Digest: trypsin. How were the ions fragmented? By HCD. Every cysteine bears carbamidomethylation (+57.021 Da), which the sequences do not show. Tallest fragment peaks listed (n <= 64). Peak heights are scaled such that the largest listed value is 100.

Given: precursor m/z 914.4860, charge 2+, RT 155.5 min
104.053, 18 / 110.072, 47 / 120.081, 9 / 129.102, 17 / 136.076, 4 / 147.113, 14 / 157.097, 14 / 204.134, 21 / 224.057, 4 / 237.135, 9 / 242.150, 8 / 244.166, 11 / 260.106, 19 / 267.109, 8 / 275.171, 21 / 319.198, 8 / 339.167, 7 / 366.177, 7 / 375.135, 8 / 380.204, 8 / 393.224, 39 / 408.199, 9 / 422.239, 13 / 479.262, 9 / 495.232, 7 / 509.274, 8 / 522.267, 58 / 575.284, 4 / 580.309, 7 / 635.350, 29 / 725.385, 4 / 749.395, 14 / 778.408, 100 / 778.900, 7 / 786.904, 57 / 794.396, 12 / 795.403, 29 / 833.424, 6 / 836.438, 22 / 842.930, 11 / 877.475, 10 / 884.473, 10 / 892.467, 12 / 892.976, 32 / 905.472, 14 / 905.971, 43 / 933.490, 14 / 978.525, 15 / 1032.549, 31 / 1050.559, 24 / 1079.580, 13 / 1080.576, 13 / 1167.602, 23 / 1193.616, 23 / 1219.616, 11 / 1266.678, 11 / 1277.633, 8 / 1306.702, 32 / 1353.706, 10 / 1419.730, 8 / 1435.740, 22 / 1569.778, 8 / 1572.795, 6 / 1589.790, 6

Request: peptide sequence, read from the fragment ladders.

Precursor m/z = 914.4860, charge = 2+, neutral mass = 1826.957 Da.

For the y series, read from the C-terminus and start from water plus a proton (19.018):
y1 147.113: +128.095 = K
y2 204.134: +57.021 = G
y3 275.171: +71.037 = A
y4 422.239: +147.068 = F
y5 509.274: +87.035 = S
y6 580.309: +71.035 = A
y8 778.408: +198.099 = maybe P + T; order not shown
y9 877.475: +99.067 = V
y10 978.525: +101.050 = T
y11 1079.580: +101.055 = T
y12 1193.616: +114.036 = N
y13 1306.702: +113.086 = L/I
y14 1435.740: +129.038 = E
y15 1572.795: +137.055 = H
What is left from the last y ion to MH+: 255.17 = maybe R + V; order not shown

We read the b series from the N-terminus, starting from a proton (1.007):
b ion 157.097: +156.090 = maybe R, or G + V; order not shown
b ion 393.224: +236.127 = maybe H + V; order not shown
b ion 522.267: +129.043 = E
b ion 635.350: +113.083 = L/I
b ion 749.395: +114.045 = N
b ion 1050.559: +301.164 = a gap that this step does not resolve

Joining the ladders at b 157.097 and y 1572.795: 99.08 = V

Partial sequence: <156.090>VHELNTTV<198.099>ASFAGK. Leu and Ile weigh the same, so both are written L.

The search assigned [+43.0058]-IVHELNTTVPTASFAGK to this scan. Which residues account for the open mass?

156.090 Da is [+43.0058]-I, whose residues add up to 156.090.
198.099 Da is PT, whose residues add up to 198.100.
Calculated mass 1826.953 Da; observed 1826.957 Da.

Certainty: confident
What each peak is: 110.072 is imm H; 120.081 is imm F; 129.102 is a1; 147.113 is y1; 157.097 is b1; 204.134 is y2; 237.135 is VH internal; 267.109 is HE internal; 275.171 is y3; 366.177 is VHE internal; 393.224 is b3; 422.239 is y4; 479.262 is VHEL internal; 509.274 is y5; 522.267 is b4; 575.284 is PTASFA internal; 580.309 is y6; 635.350 is b5; 749.395 is b6; 778.408 is y8; 786.904 is y15^2; 836.438 is y16^2; 877.475 is y9; 905.472 is p-18^2; 905.971 is p-17^2; 978.525 is y10; 1032.549 is b9-18; 1050.559 is b9; 1079.580 is y11; 1080.576 is y11 isotope; 1193.616 is y12; 1306.702 is y13; 1435.740 is y14; 1572.795 is y15